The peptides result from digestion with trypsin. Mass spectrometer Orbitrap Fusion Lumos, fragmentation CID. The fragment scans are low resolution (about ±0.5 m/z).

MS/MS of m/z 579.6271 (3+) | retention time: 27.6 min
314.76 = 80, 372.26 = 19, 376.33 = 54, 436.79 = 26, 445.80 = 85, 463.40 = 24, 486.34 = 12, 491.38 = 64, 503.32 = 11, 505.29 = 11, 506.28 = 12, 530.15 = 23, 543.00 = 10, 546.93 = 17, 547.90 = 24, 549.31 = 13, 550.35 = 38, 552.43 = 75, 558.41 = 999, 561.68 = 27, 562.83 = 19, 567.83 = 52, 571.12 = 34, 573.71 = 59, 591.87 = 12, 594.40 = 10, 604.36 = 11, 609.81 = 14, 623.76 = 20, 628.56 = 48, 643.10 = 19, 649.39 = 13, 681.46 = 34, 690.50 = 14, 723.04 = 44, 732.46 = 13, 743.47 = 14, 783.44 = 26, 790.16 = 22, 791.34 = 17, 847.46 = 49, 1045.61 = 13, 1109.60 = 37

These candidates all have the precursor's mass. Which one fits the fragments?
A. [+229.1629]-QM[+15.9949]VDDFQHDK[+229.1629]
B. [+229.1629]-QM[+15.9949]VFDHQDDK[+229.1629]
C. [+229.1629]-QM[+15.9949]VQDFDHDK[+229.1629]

C = [+229.1629]-QM[+15.9949]VQDFDHDK[+229.1629]. The number of matched b and y ions is 10 for A, 7 for B and 16 for C.

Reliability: near certain, 99%
Identified fragments: 376.33 -> y1, 491.38 -> y2, 628.56 -> y3, 314.76 -> y3^2+, 445.80 -> y5^2+, 847.46 -> b5, 1109.60 -> b7, 623.76 -> b8^2+, 436.79 -> y5-H2O^2+, 558.41 -> y7-H2O^2+, 573.71 -> parent-H2O^3+